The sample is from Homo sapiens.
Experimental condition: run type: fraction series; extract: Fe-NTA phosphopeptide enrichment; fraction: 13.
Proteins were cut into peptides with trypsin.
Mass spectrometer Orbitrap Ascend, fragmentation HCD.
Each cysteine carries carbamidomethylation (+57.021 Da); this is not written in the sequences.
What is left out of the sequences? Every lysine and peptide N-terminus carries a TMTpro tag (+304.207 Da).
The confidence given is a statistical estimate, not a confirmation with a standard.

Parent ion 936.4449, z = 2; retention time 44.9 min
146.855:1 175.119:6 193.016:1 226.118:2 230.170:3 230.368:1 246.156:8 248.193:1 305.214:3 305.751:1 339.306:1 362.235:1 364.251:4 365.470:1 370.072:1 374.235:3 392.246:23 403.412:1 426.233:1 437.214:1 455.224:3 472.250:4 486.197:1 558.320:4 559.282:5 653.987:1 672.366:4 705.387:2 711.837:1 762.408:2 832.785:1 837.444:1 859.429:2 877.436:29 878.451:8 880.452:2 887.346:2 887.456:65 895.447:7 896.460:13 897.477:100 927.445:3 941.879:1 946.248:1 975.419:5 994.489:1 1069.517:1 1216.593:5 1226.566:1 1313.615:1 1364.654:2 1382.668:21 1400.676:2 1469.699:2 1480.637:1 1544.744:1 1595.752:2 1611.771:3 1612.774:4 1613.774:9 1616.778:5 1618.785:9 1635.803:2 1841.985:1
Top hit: SPS[+79.9663]FGDPQLSPEAR
How sure: probable, 95%
Modifications: phosphorylation on S3; Mass error: -1.8 ppm; Protein: Supervillin (SVIL, O95425); Neutral mass: 1870.875 Da; Residues whose order the peaks leave open: P2-S3, G5-D6, P7-Q8, P11-E12
Annotation: 897.477 is y8, 887.456 is precursor-H3PO4^2, 877.436 is b6-H3PO4, 392.246 is b1, 1382.668 is y13-H3PO4, 246.156 is y2, 175.119 is y1, 975.419 is b6, 559.282 is y5, 1216.593 is y11, 364.251 is a1, 558.320 is b3-H3PO4, 472.250 is y4, 672.366 is y6, 305.214 is intact tag, 927.445 is precursor-H2O^2, 455.224 is y4-NH3, 226.118 is internal PQ, 880.452 is y8-NH3, 705.387 is b4-H3PO4, 762.408 is b5-H3PO4, 1480.637 is y13, 1313.615 is b9, 1069.517 is y10, 994.489 is y9-H2O, 426.233 is internal PQLS